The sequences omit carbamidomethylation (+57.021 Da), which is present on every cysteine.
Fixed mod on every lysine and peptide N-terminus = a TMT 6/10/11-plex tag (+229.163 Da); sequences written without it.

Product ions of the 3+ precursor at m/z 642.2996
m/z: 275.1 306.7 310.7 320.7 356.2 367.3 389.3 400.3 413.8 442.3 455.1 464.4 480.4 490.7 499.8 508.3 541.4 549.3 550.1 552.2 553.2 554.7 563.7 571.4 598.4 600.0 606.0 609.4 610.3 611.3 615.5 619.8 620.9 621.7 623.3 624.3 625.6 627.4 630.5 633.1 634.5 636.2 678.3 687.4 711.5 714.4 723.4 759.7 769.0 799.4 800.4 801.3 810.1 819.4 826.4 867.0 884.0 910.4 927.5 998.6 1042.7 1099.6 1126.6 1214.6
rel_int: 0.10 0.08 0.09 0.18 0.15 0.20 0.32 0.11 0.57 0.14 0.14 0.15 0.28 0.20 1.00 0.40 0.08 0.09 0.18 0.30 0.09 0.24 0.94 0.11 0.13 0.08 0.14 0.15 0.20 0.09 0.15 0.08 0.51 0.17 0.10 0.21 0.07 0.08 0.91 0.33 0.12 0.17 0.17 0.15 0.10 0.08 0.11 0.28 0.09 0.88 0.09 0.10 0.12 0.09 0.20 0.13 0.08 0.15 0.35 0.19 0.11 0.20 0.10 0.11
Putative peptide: HLCADGDQCSYTLR
Certainty: 99%
Could also be: none close
Modified residues: only the fixed ones | Formula: C76[13C]4H126N23[15N]O27S2 | Calculated mass: 1923.8770 Da | Explained intensity: 54% | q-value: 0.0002 | Protein: Uncharacterized protein (PAPYR_3548, A0ABQ8UNZ8) | Residues: 233-246 | Protein's organism: Paratrimastix pyriformis | Neutral mass: 1923.877 Da | Stretches of unproven order: C3-A4, C9-S10, L13-R14
Peak assignments: b4^2 356.2, b1 367.3, y3 389.3, y6^2 400.3, b5^2 413.8, b6^2 442.3, y7^2 464.4, b2 480.4, b7-H2O^2 490.7, b7^2 499.8, y4 552.2, y4+i 553.2, b8^2 563.7, b10^2 687.4, b4 711.5, y12-H2O^2 714.4, y12^2 723.4, b11^2 769.0, y6 799.4, y6+i 800.4, b12^2 819.4, b5 826.4, b13-H2O^2 867.0, y7-NH3 910.4, y7 927.5, b7 998.6, y9 1099.6, b8 1126.6, y10 1214.6

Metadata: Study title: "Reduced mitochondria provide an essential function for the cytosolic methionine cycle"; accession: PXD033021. Sample species: Paratrimastix pyriformis. The study maps the subcellular proteome of the free-living anaerobic flagellate Paratrimastix pyriformis, which has reduced mitochondria, using LOPIT. Differential centrifugation fractions were TMT-labelled, pooled into one multiplex and split into high-pH reversed-phase fractions, to assign proteins to organelles including those of one-carbon folate metabolism. Conditions of this sample: material: cells; tmt channels: differential centrifugation subcellular fractions (LOPIT). The protease here was trypsin. Precursors were fragmented using CID; instrument: Orbitrap Fusion. Low-resolution MS/MS; allow 0.5 m/z on fragment masses.